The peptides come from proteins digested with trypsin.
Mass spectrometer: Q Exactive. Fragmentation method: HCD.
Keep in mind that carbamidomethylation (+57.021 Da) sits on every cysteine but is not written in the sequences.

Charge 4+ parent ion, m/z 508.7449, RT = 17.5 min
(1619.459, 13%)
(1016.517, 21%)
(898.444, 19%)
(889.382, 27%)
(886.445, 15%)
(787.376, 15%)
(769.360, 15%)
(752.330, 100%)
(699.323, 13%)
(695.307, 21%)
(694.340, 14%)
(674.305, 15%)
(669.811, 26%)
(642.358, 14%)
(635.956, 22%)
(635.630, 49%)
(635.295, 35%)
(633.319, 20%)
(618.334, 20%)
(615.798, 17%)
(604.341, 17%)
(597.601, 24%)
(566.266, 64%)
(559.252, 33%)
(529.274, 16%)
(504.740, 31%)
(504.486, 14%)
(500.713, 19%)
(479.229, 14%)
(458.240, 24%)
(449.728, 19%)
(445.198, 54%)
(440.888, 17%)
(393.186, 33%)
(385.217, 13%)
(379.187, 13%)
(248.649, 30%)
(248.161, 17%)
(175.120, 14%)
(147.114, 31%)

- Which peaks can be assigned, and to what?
  147.114 y_1, 248.161 y_2, 479.229 y_4, 566.266 y_5, 695.307 y_6, 752.330 y_7, 889.382 y_8, 445.198 y_8²⁺, 559.252 y_10²⁺, 615.798 y_11²⁺, 597.601 y_15³⁺, 635.295 y_16³⁺, 642.358 b_5, 458.240 b_7²⁺, 500.713 y_9-H2O²⁺, 248.649 b_4-NH3²⁺, 393.186 b_6-NH3²⁺, 898.444 b_7-NH3, 449.728 b_7-NH3²⁺, 504.486 precursor-NH3⁴⁺, 504.740 precursor-NH3⁴⁺ M+1, 635.630 y_16³⁺ M+1

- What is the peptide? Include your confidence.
  1) KLRDECIVEHGESACTK, 0.99

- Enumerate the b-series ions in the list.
  b5 and b7.

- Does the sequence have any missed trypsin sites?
  Count: 2. Location: after K1 and R3.

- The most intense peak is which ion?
  The peak at m/z 752.330 comes from y_7, that is, the last 7 residues (GESACTK), charge 1+.

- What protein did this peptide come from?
  Cytochrome c oxidase copper chaperone 1 (COX17-1, Q9LJQ9, Arabidopsis thaliana), residues 42 to 58 (not unique: other genes encoding it, 3).